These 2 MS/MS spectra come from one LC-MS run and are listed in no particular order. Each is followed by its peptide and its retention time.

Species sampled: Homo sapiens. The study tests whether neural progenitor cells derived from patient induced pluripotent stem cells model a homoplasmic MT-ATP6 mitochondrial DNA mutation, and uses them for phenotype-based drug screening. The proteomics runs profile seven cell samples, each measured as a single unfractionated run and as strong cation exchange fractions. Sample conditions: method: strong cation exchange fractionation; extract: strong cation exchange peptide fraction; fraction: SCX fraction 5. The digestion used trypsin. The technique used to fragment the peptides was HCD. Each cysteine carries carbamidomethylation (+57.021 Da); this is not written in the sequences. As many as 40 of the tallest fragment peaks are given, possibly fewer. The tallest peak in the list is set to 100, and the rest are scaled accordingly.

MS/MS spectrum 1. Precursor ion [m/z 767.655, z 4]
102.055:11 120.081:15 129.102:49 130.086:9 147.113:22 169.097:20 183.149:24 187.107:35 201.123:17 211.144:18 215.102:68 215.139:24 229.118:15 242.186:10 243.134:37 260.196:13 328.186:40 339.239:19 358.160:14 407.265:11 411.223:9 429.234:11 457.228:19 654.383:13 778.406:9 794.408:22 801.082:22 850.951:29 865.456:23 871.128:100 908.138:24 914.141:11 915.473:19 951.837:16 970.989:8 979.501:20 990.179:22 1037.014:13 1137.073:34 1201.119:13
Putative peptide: VDLEPLKSLDQEIARPLENENQEFLK - 99%
Marked peaks:
y22 3+: 871.128
b2: 215.102
y1-H2O: 129.102
b3: 328.186
LE internal: 243.134
a2: 187.107
y19 2+: 1137.073
y14 2+: 850.951
LE-CO internal: 215.139
PL-CO internal: 183.149
y20 3+: 801.082
y1: 147.113
y13 2+: 794.408
y25 3+: 990.179
y16 2+: 979.501
y15 2+: 915.473
PLK internal: 339.239
b4: 457.228
PL internal: 211.144
SL internal: 201.123
y24 3+: 951.837
DL internal: 229.118
F immonium: 120.081
DLE internal: 358.160
y2: 260.196
PLKSLD internal: 654.383
y20 2+: 1201.119
y17 2+: 1037.014
a4: 429.234
y3: 407.265
E immonium: 102.055
y23 3+: 914.141
y2-H2O: 242.186
y6: 778.406
y1-NH3: 130.086
y16-NH3 2+: 970.989
tR = 145.1 min

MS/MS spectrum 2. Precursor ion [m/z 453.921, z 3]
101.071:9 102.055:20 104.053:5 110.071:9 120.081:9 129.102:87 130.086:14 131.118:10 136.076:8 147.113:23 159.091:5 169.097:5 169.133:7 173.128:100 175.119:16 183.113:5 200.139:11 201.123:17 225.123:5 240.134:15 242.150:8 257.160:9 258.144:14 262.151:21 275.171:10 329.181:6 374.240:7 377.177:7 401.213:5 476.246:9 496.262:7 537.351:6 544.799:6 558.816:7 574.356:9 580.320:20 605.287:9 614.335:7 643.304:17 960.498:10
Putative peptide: SLAKEQESLVQK - 99%
Marked peaks:
a2: 173.128
y1-H2O: 129.102
y1: 147.113
y10 2+: 580.320
E immonium: 102.055
b2: 201.123
y2-NH3: 258.144
y1-NH3: 130.086
AK internal: 200.139
y8: 960.498
y2: 275.171
Q immonium: 101.071
y2-H2O: 257.160
y5: 574.356
y3: 374.240
y9 2+: 544.799
b6 2+: 329.181
b2-H2O: 183.113
tR = 26.3 min